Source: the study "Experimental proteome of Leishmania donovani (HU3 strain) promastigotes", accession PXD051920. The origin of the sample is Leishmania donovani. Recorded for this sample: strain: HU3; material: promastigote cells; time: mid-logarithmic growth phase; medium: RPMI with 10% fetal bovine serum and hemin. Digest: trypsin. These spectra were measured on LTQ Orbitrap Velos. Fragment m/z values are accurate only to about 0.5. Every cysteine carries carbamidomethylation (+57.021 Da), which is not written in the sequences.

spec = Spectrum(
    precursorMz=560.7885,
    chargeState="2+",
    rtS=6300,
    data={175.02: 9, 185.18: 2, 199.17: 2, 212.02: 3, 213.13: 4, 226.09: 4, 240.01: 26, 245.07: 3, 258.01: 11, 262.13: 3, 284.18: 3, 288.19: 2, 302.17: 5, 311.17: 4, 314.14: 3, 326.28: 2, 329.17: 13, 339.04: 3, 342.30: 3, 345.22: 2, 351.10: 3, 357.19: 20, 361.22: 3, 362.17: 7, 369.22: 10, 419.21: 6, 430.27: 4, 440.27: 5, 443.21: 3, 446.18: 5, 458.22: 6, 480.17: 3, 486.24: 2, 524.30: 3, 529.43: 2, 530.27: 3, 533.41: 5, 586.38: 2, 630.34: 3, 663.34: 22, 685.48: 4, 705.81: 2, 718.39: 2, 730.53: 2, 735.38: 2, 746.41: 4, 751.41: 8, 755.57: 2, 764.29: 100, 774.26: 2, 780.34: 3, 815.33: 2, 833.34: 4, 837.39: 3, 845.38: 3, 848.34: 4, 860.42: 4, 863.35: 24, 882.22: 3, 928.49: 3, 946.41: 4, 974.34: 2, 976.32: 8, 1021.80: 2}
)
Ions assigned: y1 +R (175.02) | y2 +L (288.19) | y3 +M (419.21) | y5 +DE (663.34) | y6 +T (764.29) | y7 +V (863.35) | y8 +L (976.32) | b3 +GSL (258.01) | b4 +V (357.19) | b5 +T (458.22) | b8 +DEM (833.34) | b9 +L (946.41) | y4-H2O (530.27) | y7-H2O (845.38) | b3-H2O (240.01) | b5-H2O (440.27) | b8-H2O (815.33) | b9-H2O (928.49) | a4 (329.17) | a5 (430.27)
Peptide: GSLVTDEMLR (very high, 99%)
Chemical formula: C46H81N13O17S
Theoretical neutral mass: 1119.5594 Da
Error: +2.7 ppm
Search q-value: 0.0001
From protein: Alanine--tRNA ligase (CGC20_16100, A0A3Q8ICG8)
Protein positions: 630-639
Organism: Leishmania donovani
Stretches of unproven order: G1-S2, D6-E7